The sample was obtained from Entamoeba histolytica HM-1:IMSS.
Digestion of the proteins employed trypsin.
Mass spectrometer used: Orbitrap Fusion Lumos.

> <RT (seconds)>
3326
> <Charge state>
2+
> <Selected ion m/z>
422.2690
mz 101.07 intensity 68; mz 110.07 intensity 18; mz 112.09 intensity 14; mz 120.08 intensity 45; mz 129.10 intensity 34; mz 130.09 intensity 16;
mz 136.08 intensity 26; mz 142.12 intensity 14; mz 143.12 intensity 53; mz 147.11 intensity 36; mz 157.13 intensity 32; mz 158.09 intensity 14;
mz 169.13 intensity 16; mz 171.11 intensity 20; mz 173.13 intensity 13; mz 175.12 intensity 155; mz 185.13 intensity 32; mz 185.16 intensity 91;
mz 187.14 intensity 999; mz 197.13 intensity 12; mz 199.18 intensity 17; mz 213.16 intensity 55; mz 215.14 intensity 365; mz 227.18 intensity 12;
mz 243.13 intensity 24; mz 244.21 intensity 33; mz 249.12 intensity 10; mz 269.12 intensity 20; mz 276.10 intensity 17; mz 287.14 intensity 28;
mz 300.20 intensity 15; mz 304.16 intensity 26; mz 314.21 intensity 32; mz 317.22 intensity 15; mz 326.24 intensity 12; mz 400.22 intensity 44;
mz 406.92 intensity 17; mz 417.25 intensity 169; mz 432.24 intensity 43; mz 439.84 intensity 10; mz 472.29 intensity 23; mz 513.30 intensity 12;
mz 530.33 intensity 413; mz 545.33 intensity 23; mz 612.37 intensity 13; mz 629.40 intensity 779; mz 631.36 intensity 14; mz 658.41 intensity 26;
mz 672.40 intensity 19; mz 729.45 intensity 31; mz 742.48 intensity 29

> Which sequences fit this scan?
- TLVILER: 99%

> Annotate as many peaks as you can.
  175.12 y1
  304.16 y2
  417.25 y3
  530.33 y4
  629.40 y5
  742.48 y6
  215.14 b2
  314.21 b3
  158.09 y1-NH3
  287.14 y2-NH3
  400.22 y3-NH3
  513.30 y4-NH3
  612.37 y5-NH3
  197.13 b2-H2O
  187.14 a2
  185.16 internal LV-CO
  199.18 internal IL-CO
  213.16 internal LV
  227.18 internal IL
  243.13 internal LE
  326.24 internal LVI
  112.09 Imm-R-NH3

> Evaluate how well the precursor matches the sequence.
The computed m/z is 422.2686; the error is therefore +1.1 ppm.

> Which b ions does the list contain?
b2 and b3.